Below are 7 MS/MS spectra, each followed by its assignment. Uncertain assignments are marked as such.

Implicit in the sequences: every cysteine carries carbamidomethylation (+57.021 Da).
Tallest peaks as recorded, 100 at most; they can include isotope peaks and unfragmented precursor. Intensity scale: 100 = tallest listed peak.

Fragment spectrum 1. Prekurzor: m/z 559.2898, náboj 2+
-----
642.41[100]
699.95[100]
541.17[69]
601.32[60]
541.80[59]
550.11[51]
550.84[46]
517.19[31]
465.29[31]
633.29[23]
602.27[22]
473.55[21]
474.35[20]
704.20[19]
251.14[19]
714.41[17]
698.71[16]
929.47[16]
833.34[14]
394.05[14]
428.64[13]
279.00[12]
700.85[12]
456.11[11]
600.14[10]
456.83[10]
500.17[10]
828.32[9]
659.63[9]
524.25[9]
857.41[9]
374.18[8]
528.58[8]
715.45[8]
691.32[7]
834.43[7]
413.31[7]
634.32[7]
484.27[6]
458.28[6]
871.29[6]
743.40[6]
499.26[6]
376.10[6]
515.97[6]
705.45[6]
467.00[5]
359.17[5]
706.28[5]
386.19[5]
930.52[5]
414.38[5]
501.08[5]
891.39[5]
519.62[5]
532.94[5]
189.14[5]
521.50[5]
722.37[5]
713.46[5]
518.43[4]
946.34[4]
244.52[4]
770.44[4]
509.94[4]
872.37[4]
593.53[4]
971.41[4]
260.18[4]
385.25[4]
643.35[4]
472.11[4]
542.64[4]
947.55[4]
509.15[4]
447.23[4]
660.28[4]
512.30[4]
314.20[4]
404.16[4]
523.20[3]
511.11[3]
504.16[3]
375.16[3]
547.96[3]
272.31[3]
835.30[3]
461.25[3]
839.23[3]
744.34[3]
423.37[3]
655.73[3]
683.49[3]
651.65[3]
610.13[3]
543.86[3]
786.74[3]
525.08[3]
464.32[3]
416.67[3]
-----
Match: STTNLPEDLK
Confidence: secure, 99%
Close rivals: n/a
Monoisotopic mass: 1116.5663 Da
Precursor error: -1.1 ppm
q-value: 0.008
Identified fragments: 189.14: b2; 260.18: y2; 386.19: b4-H2O; 404.16: b4; 465.29: y8++; 499.26: b5-H2O; 500.17: b5-NH3; 504.16: y4; 517.19: b5; 550.11: precursor-H2O++; 601.32: y5; 602.27: y5 M+1; 714.41: y6; 715.45: y6 M+1; 743.40: b7; 744.34: b7 M+1; 828.32: y7; 929.47: y8; 930.52: y8 M+1; 971.41: b9

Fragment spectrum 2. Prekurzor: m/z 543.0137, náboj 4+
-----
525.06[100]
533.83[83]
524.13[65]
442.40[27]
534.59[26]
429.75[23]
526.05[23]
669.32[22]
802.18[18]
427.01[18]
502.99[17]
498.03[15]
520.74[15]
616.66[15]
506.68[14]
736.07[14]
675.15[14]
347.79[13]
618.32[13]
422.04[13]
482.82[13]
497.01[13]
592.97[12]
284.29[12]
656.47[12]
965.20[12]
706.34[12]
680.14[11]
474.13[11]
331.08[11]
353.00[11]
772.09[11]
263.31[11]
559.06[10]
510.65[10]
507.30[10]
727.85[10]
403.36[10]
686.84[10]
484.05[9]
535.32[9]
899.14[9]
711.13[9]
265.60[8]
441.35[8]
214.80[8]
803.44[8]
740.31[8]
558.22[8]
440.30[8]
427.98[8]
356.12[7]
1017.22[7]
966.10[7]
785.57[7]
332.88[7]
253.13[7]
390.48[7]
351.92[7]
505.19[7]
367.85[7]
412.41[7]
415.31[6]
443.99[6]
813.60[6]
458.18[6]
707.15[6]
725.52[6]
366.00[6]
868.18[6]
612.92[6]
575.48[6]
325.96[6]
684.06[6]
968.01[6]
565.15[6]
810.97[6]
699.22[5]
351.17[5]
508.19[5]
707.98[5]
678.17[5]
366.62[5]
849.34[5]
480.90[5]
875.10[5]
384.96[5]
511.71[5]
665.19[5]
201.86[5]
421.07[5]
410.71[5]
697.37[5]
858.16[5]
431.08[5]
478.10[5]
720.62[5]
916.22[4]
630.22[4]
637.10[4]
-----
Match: no confident match

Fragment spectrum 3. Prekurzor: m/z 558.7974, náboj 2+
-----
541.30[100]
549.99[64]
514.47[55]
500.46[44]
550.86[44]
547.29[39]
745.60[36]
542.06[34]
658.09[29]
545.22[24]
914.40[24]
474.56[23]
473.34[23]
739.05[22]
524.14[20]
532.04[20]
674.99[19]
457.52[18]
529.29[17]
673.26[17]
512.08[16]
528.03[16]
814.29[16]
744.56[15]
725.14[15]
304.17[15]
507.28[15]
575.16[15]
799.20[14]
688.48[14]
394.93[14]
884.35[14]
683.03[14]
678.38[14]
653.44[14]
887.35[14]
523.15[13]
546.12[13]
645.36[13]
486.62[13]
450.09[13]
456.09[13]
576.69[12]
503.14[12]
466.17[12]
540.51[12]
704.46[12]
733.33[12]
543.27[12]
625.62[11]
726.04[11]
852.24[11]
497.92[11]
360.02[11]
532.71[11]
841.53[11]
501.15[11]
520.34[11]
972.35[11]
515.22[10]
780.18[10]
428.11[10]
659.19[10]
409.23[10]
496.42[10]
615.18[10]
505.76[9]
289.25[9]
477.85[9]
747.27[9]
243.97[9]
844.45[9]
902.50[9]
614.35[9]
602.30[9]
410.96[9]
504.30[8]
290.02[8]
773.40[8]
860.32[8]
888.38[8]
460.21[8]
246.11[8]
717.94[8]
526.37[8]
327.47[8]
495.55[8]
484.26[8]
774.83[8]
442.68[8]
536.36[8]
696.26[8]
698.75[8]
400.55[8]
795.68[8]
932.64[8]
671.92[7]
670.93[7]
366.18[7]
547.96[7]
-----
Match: not identified

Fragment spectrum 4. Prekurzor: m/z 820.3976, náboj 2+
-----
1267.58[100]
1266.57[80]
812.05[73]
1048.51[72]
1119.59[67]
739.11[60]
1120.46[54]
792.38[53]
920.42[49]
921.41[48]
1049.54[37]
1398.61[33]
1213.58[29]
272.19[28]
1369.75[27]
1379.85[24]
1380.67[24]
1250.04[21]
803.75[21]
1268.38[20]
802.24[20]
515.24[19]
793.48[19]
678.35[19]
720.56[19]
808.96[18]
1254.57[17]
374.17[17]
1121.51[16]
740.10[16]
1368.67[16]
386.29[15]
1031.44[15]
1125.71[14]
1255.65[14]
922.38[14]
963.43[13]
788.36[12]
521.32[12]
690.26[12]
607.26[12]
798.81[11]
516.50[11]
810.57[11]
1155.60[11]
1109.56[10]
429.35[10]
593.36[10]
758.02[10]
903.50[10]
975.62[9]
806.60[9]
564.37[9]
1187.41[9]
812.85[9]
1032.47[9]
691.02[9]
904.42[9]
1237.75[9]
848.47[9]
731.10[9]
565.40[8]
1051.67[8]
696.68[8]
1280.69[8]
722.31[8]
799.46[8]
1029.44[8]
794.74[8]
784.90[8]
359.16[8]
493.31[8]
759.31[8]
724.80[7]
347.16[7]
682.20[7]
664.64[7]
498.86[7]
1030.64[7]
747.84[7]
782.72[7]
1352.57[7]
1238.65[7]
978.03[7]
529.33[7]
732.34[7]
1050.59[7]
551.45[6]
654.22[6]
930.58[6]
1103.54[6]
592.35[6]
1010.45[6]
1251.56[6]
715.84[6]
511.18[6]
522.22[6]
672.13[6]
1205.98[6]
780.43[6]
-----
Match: unassigned

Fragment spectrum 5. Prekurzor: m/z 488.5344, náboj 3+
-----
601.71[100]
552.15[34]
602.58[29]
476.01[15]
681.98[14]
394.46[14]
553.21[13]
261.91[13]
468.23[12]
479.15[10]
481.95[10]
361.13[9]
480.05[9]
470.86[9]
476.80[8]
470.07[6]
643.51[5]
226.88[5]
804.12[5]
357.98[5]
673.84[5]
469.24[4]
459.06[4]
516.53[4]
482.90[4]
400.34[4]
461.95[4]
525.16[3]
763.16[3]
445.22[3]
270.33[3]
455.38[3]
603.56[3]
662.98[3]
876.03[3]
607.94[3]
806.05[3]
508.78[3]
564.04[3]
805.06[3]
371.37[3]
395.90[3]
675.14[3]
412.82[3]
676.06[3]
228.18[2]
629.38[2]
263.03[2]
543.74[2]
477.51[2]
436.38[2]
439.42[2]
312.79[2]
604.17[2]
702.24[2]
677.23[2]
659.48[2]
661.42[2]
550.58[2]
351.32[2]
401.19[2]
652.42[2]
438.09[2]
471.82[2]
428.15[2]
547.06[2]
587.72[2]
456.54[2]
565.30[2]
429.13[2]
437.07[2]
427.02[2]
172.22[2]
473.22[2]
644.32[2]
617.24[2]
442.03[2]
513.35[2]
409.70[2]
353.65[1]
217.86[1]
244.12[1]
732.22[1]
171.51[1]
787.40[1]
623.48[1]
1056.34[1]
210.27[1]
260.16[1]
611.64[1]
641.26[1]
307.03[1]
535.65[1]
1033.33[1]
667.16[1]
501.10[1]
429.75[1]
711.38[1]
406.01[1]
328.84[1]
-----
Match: TCVADESHAGCEK
Confidence: secure, 98%
Close rivals: n/a
Monoisotopic mass: 1462.5817 Da
Precursor error: -0.2 ppm
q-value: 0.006
Identified fragments: 261.91: b2; 351.32: y6++; 361.13: b3; 394.46: y7++; 552.15: y10++; 601.71: y11++; 659.48: b12++; 681.98: y12++; 763.16: b7

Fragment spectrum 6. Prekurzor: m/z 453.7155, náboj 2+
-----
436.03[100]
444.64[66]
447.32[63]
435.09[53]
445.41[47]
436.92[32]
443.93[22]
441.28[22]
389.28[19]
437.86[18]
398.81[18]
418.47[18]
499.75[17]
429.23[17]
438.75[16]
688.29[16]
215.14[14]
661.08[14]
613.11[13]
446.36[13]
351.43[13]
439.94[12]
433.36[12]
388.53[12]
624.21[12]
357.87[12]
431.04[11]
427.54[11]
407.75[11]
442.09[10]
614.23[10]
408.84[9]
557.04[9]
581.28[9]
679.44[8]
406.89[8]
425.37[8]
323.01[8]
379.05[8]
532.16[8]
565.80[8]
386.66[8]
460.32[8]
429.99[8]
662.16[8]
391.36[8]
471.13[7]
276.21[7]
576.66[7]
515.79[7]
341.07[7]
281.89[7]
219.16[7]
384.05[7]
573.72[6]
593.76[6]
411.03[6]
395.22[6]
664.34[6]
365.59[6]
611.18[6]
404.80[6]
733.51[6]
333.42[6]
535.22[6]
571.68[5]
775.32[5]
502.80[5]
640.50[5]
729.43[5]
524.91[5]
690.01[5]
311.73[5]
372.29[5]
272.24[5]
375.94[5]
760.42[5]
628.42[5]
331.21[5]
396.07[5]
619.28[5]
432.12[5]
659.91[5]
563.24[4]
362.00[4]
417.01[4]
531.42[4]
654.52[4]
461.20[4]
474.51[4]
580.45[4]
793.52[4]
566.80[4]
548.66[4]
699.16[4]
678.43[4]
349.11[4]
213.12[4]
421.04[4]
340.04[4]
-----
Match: MSDETPVK
Confidence: uncertain, 60%
Close rivals: n/a
Identified fragments: 444.64: precursor-H2O++; 661.08: b6; 662.16: b6 M+1; 688.29: y6; 775.32: y7

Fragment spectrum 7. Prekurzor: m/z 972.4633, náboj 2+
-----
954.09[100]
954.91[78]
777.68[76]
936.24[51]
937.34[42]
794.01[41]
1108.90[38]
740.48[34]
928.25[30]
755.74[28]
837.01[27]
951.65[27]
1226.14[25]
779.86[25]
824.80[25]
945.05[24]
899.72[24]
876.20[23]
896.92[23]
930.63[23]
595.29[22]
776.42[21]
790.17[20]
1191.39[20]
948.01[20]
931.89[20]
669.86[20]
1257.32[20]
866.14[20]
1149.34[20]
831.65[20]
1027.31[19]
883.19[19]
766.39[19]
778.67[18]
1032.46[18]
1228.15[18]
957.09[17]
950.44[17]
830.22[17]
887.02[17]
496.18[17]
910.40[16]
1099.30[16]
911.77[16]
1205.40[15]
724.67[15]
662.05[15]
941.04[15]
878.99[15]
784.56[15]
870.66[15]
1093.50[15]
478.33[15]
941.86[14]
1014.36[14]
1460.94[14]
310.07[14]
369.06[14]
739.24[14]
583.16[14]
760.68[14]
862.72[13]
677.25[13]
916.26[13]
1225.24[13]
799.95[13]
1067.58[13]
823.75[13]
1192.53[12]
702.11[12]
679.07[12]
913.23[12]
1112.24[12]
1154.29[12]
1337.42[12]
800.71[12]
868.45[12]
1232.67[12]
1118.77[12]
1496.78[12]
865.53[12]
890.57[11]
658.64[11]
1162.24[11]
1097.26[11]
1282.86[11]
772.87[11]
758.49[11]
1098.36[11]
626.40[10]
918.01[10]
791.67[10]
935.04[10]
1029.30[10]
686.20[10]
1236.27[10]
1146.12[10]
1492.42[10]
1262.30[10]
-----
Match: YEEAIIAGGGM(+15.99)GVEVYNR
Confidence: outside chance, 25%
Close rivals: NMGVCIRGGGM(+15.99)YVSRNR with an M+1 precursor, outside chance, 5%
Identified fragments under the best match: 779.86: y6; 1108.90: b11

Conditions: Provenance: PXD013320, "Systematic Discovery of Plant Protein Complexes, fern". Species of origin: Ceratopteris richardii. Frozen fronds powdered, extracted in Tris/NaCl/NP40 buffer, fractionated by SEC (BioSep SEC-s4000), SP3 bead digestion with trypsin, C18 desalting, Orbitrap Fusion data-dependent CID, 75 min gradient. Proteolytic enzyme: trypsin. Instrument = Orbitrap Fusion. Fragment tolerance: 0.5 m/z.